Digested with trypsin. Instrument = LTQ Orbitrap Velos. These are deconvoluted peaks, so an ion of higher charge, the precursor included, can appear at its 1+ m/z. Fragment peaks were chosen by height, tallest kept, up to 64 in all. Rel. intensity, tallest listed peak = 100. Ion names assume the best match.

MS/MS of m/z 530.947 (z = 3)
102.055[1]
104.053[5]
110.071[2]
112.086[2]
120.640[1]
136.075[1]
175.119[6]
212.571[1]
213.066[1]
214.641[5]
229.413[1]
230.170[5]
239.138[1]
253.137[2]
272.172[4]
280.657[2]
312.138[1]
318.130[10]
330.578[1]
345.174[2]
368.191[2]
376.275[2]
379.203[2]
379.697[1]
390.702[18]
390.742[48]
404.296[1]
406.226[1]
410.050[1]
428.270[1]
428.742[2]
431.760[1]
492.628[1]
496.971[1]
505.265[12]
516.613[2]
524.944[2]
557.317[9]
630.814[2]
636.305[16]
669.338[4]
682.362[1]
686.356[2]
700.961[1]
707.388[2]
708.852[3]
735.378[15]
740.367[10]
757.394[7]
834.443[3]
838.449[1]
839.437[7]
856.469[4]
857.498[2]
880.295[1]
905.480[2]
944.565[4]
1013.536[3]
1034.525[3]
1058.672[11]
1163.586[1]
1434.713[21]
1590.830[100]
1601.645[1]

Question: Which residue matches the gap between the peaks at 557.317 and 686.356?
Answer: Observed difference: 129.039. Matching residue: glutamate (E). Residue mass: 129.043.

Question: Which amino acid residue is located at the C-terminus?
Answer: R, arginine.

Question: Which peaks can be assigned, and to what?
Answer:
175.12,y1
272.17,y2
428.27,y3
214.64,y3^2
557.32,y4
686.36,y5
757.39,y6
379.20,y6^2
856.47,y7
428.74,y7^2
630.81,y10^2
505.27,b2
636.31,b3
735.38,b4
834.44,b5
905.48,b6
1034.53,b7
669.34,y5-17
740.37,y6-17
838.45,y7-18
839.44,y7-17
524.94,precursor-18^3
1590.83,precursor
102.06,imm E
104.05,imm M
112.09,imm R-17
230.17,whole tag

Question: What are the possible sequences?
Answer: (tmt)-TC(pam)MVVAEERPR (confidence 99%)

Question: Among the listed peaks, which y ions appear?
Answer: y1, y2, y3, y4, y5, y6, y7 and y10.

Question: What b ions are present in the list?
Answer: b2, b3, b4, b5, b6 and b7.